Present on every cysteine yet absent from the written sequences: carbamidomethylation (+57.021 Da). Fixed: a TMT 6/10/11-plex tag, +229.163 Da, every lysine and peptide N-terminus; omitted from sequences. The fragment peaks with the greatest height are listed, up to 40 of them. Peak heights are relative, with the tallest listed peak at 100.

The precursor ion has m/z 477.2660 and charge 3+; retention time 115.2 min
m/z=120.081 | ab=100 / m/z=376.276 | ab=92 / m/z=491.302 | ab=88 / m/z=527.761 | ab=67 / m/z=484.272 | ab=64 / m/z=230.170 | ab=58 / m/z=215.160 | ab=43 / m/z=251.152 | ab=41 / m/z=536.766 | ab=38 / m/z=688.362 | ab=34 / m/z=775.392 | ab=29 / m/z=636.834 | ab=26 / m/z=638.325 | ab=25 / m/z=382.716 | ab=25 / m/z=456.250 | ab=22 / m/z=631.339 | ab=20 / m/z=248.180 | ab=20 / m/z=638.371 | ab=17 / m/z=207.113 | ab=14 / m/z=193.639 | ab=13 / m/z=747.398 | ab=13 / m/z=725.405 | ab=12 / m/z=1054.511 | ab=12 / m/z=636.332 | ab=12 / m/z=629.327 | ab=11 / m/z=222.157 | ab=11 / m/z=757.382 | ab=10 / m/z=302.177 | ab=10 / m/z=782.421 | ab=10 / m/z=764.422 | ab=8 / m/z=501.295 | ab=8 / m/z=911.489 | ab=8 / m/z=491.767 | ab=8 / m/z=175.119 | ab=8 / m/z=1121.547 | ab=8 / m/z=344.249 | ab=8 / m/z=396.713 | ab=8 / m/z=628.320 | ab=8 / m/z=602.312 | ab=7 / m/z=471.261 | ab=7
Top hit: RDFGSFDK (prob. 99%)
PTMs: only the fixed ones
Chemical formula: C59[13C]8H102N14[15N]2O18
Calculated mass: 1428.7767 Da
Precursor error: -0.4 ppm
Matched intensity: 69%
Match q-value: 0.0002
Protein match: Superoxide dismutase [Mn], mitochondrial (SOD2, P04179)
Order not shown by the fragments: none
Annotated peaks: imm F (120.08); b1++ (193.64); intact tag (230.17); b2++ (251.15); y1 (376.28); b5++ (396.71); y6-H2O++ (456.25); precursor-H2O+++ (471.26); b2-NH3 (484.27); y2 (491.30); b2 (501.30); b7++ (527.76); b3-NH3 (631.34); y3 (638.37); b4-NH3 (688.36); y4 (725.41); b5-NH3 (775.39); y5 (782.42); y6-H2O (911.49); b7 (1054.51)

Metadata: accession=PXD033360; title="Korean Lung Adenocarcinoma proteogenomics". The sample was prepared from Homo sapiens. Digest: trypsin. Instrument used: Q Exactive. Fragmentation used: HCD.